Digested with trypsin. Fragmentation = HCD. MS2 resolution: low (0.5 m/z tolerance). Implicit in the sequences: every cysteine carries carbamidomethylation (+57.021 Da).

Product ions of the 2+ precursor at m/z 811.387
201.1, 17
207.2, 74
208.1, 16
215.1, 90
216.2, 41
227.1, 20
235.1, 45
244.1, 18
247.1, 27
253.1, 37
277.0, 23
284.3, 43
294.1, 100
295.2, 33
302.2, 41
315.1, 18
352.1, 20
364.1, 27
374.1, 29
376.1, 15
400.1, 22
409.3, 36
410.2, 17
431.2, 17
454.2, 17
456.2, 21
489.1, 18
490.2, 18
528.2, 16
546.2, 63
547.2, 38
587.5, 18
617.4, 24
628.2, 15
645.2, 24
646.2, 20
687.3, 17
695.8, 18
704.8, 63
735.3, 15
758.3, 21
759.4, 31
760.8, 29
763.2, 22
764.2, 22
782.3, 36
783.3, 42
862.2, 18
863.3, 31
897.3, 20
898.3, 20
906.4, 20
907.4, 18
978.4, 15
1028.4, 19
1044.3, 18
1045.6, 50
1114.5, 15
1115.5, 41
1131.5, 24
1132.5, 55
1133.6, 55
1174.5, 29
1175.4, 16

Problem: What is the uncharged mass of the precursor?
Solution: Taking the proton mass 1.00728 off the m/z and then multiplying by 2 gives 1620.759 Da.

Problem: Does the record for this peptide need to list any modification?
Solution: No, none to report.

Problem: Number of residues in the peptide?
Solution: Length: 13 residues.

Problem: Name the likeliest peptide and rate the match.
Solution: TISFEFDHVHDFK, probability 99%

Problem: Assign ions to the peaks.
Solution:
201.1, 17 n/a
207.2, 74 n/a
208.1, 16 n/a
215.1, 90 b2+
216.2, 41 n/a
227.1, 20 n/a
235.1, 45 n/a
244.1, 18 n/a
247.1, 27 n/a
253.1, 37 n/a
277.0, 23 n/a
284.3, 43 n/a
294.1, 100 y2+
295.2, 33 n/a
302.2, 41 b3+
315.1, 18 n/a
352.1, 20 n/a
364.1, 27 n/a
374.1, 29 n/a
376.1, 15 n/a
400.1, 22 n/a
409.3, 36 y3+
410.2, 17 n/a
431.2, 17 b4-H2O+
454.2, 17 n/a
456.2, 21 n/a
489.1, 18 n/a
490.2, 18 n/a
528.2, 16 n/a
546.2, 63 y4+
547.2, 38 n/a
587.5, 18 y9++
617.4, 24 n/a
628.2, 15 n/a
645.2, 24 n/a
646.2, 20 n/a
687.3, 17 n/a
695.8, 18 n/a
704.8, 63 y11++
735.3, 15 n/a
758.3, 21 n/a
759.4, 31 n/a
760.8, 29 y12++
763.2, 22 n/a
764.2, 22 n/a
782.3, 36 y6+
783.3, 42 n/a
862.2, 18 n/a
863.3, 31 n/a
897.3, 20 y7+
898.3, 20 n/a
906.4, 20 n/a
907.4, 18 n/a
978.4, 15 n/a
1028.4, 19 n/a
1044.3, 18 n/a
1045.6, 50 n/a
1114.5, 15 n/a
1115.5, 41 n/a
1131.5, 24 n/a
1132.5, 55 n/a
1133.6, 55 n/a
1174.5, 29 n/a
1175.4, 16 n/a

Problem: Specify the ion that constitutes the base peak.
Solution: m/z 294.1: y2+, the last 2 residues (FK), charge 1+.

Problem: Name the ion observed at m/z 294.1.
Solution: That peak, m/z 294.1, is y2+: the last 2 residues (FK), charge 1+.